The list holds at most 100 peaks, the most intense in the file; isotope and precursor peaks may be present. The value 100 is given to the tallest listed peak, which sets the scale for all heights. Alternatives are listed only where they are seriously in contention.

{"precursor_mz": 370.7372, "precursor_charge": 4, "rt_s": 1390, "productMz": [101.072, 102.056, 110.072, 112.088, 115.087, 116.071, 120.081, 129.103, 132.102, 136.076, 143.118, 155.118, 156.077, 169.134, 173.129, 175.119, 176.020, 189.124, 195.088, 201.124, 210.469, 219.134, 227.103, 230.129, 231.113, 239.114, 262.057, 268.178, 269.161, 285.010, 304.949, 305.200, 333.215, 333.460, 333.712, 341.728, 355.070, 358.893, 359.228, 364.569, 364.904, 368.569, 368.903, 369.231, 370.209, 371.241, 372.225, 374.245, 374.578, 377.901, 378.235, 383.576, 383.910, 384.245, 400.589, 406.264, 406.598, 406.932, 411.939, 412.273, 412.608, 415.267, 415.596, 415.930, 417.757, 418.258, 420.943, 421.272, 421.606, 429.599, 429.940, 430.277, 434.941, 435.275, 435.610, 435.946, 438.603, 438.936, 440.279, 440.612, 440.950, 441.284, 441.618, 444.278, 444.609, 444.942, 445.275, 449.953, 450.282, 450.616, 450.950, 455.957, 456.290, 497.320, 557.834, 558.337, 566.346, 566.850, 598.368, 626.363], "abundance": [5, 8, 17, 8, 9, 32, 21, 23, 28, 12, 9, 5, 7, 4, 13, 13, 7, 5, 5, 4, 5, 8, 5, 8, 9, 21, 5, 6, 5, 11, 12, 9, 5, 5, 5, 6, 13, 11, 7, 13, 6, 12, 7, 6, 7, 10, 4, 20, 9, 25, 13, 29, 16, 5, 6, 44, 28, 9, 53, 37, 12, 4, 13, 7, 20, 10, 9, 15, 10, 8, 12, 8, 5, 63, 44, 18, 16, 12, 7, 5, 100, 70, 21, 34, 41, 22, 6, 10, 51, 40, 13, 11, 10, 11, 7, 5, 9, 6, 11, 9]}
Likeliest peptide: KRIQRGPVRGISI (prob. 99%)
Modified residues: none
Intensity explained: 19%
Backbone bonds with an ion: 6 of 12
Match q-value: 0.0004
Measured neutral mass: 1478.920 Da
Order not fixed by the main ion series: K1-R2, I3-R5, G6-R9
Fragment annotation: imm. Q (101.072); imm. R-NH3 (112.088); y1 (132.102); y2-H2O (201.124); y2 (219.134); b2-NH3 (268.178); b5-NH3++ (333.215); b5++ (341.728); b9+++ (364.569); b9+++ 13C (364.904); b10+++ (383.576); b10+++ 13C (383.910); b10+++ 13C2 (384.245); b11+++ (421.272); b11+++ 13C (421.606); b12+++ (450.282); b12+++ 13C (450.616); b12+++ 13C2 (450.950); b10-NH3++ (566.346); b10-NH3++ 13C (566.850); y11++ (598.368)

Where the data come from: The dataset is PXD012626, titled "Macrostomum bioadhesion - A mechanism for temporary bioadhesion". The biological source of the sample is Macrostomum lignano. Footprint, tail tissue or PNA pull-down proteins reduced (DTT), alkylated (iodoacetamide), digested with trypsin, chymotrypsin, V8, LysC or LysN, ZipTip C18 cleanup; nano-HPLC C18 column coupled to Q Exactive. The sample: strain: DV1; material: tail tissue; extract: deglycosylated. The protease here was Lys-N. Measured on Q Exactive (HCD).